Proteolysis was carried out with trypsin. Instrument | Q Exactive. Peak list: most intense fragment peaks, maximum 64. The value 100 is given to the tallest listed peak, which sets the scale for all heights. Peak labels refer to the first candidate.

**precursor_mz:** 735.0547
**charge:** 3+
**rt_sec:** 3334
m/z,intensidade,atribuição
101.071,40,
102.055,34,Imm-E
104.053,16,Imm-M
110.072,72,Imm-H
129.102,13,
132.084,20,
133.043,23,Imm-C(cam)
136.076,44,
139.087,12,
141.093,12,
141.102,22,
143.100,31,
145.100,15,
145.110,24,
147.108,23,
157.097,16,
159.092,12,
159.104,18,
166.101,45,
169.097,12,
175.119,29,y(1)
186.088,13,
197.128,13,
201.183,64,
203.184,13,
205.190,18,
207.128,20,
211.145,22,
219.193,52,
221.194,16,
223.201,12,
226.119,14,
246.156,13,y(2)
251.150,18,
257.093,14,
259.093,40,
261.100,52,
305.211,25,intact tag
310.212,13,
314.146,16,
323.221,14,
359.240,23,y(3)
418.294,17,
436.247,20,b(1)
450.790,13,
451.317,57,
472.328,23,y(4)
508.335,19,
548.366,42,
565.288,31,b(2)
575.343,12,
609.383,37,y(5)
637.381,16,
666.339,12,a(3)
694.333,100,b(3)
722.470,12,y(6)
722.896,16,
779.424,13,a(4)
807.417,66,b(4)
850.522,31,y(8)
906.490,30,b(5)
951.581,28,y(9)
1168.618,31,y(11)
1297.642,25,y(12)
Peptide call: (itraq8)-MEEIVEGC(cam)TGALHILAR
Estimated probability: 0.99
PTMs: an iTRAQ 8-plex tag on the N-terminus and carbamidomethylation on C8; Calculated monoisotopic mass: 2202.1444 Da; Error: -0.9 ppm; Bond coverage: 14 of 16; From protein: Catenin beta-1 (ctnnb1, A0A7H0XMA1); Order taken from the database: G7-C8, G10-A11